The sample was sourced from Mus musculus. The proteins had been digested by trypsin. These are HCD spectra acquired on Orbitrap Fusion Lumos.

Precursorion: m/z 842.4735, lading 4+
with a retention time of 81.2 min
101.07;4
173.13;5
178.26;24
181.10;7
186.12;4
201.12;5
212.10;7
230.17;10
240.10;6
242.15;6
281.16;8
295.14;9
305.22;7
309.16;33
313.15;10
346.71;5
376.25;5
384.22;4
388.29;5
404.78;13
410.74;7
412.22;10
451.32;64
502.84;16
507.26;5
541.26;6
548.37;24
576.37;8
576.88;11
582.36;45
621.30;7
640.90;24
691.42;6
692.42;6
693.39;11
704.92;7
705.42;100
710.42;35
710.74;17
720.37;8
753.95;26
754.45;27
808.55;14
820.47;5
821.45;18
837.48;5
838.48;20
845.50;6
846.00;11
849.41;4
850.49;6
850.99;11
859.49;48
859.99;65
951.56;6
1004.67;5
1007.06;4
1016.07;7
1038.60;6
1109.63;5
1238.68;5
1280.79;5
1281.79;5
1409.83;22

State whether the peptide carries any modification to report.
Yes. What should be reported: a TMTpro tag on the N-terminus, a TMTpro tag on K2 and a TMTpro tag on K22.

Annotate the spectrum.
451.32 = y1 | 582.36 = y2 | 710.42 = y3 | 838.48 = y4 | 951.56 = y5 | 1038.60 = y6 | 1109.63 = y7 | 1238.68 = y8 | 376.25 = b1 | 808.55 = b2 | 404.78 = b2^2 | 1004.67 = b4 | 502.84 = b4^2 | 576.37 = b5^2 | 1280.79 = b6 | 640.90 = b6^2 | 1409.83 = b7 | 705.42 = b7^2 | 753.95 = b8^2 | 859.49 = b10^2 | 693.39 = y3-NH3 | 820.47 = y4-H2O | 821.45 = y4-NH3 | 850.49 = b10-H2O^2 | 850.99 = b10-NH3^2 | 1007.06 = b13-NH3^2 | 173.13 = internal SL-CO | 201.12 = internal SL | 212.10 = internal PN | 242.15 = internal LQ | 295.14 = internal NPT-H2O | 309.16 = internal PPN | 313.15 = internal NPT | 412.22 = internal PTNV | 507.26 = internal PPNPT | 541.26 = internal PTNVE | 621.30 = internal PPNPTN | 101.07 = imm. Q | 305.22 = intact tag | 576.88 = b5^2 M+1 | 754.45 = b8^2 M+1 | 859.99 = b10^2 M+1 | 1281.79 = b6 M+1

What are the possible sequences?
(+304.21)-AK(+304.21)PVFEEPPNPTNVEASLQQMK(+304.21) - 99%

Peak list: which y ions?
y1, y2, y3, y4, y5, y6, y7 and y8.